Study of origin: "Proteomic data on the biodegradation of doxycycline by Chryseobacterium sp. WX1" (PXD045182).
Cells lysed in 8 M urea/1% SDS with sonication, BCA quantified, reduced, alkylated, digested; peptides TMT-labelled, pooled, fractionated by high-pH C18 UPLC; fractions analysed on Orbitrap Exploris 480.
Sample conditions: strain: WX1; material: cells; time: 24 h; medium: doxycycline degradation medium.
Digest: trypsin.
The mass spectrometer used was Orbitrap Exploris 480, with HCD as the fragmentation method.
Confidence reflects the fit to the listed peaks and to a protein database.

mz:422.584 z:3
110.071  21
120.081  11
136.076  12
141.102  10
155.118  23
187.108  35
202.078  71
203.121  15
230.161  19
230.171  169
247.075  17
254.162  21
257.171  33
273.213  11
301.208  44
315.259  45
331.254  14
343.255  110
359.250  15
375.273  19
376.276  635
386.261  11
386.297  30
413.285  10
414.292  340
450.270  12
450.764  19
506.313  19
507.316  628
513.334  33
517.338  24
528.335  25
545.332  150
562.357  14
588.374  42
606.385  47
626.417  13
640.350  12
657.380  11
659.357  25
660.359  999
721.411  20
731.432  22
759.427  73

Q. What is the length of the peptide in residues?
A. 7 residues in total.

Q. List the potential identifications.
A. (tmt)-LAMDVMK(tmt)
Estimated confidence: 98%

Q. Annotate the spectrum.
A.
230.171 whole tag
247.075 internal MD
254.162 y2++
315.259 a1+
343.255 b1+
359.250 y1-NH3+
376.276 y1+
386.297 a2+
414.292 b2+
507.316 y2+
517.338 a3+
545.332 b3+
588.374 y3-H2O+
606.385 y3+
660.359 b4+
721.411 y4+
731.432 a5+
759.427 b5+

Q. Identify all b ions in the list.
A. b1, b2, b3, b4 and b5.

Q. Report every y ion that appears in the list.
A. y1, y2, y3 and y4.